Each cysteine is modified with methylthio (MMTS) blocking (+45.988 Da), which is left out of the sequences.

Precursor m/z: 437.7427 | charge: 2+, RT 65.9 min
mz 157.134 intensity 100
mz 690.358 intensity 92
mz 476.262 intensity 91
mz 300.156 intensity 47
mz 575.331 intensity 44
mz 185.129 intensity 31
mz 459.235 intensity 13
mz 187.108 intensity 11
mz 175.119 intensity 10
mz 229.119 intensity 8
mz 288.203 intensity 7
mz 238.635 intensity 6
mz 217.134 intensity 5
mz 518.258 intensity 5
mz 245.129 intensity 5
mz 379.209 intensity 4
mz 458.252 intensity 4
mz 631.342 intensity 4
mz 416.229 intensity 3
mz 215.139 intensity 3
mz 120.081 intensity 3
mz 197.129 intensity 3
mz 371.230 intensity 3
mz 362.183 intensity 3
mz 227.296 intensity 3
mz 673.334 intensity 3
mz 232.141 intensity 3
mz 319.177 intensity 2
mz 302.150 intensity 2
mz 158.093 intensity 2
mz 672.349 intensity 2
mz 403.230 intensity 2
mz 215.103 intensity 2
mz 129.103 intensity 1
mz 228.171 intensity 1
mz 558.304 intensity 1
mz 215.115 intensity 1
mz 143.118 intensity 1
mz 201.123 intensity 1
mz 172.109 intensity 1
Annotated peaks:
175.119,y1 +R
232.141,y2 +G
379.209,y3 +F
476.262,y4 +P
238.635,y4^2
575.331,y5 +V
690.358,y6 +D
185.129,b2 +AI
300.156,b3 +D
158.093,y1-NH3
215.115,y2-NH3
362.183,y3-NH3
458.252,y4-H2O
459.235,y4-NH3
558.304,y5-NH3
672.349,y6-H2O
673.334,y6-NH3
157.134,a2
187.108,int(DV-CO)
197.129,int(VP)
201.123,int(ID-CO)
215.103,int(DV)
217.134,int(PF-CO)
229.119,int(ID)
245.129,int(PF)
302.150,int(PFG)
120.081,immonium F
Assignment: AIDVPFGR
Confidence in the match: near certain, 99%
Lower-ranked matches: none in contention
Modified residues: none; Monoisotopic mass: 873.4709 Da; Species: Arabidopsis thaliana; Stretches of unproven order: A1-I2

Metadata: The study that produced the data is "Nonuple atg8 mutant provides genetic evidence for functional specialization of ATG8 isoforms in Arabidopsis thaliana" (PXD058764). The sample originates from Arabidopsis thaliana. Sample details: strain: Col-0; material: seedlings, 7-day-old; extract: streptavidin pull-down of biotinylated proteins, on-bead trypsin digest. Protein cleavage by trypsin. Spectra were recorded on Orbitrap Exploris 480 using HCD fragmentation.